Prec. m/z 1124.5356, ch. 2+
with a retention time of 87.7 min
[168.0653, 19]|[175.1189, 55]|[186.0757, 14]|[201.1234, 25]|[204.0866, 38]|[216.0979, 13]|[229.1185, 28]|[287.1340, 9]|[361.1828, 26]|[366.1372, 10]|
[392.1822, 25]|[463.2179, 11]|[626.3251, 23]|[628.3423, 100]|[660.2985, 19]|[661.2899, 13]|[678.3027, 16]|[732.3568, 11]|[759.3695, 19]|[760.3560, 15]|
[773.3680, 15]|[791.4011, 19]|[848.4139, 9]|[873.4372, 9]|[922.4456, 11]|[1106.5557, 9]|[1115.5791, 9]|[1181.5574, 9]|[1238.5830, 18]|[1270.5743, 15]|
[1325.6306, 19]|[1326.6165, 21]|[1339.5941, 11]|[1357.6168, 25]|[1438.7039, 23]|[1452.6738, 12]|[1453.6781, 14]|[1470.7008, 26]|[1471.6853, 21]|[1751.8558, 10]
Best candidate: YVM[+15.9949]SWIKPGM[+15.9949]TMIEIC[+57.0215]EK
Reliability: 0.90
Modifications: oxidation on M3, oxidation on M10 and carbamidomethylation on C16
Chemical formula: C99H158N22O29S4
Matched intensity: 17%
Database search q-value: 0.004
Source protein: Methionine aminopeptidase 2 (METAP2, P50579)
Peaks accounted for:
678.3027 → y5
791.4011 → y6
922.4456 → y7
1452.6738 → y12
1751.8558 → y14
1326.6165 → b11
660.2985 → y5-H2O
661.2899 → y5-NH3
1453.6781 → y12 M+1

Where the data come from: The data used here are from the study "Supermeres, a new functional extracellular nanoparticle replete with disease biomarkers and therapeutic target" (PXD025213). The material is from Homo sapiens. Peptides were produced with trypsin as the protease. Spectra were recorded on Q Exactive Plus using HCD fragmentation.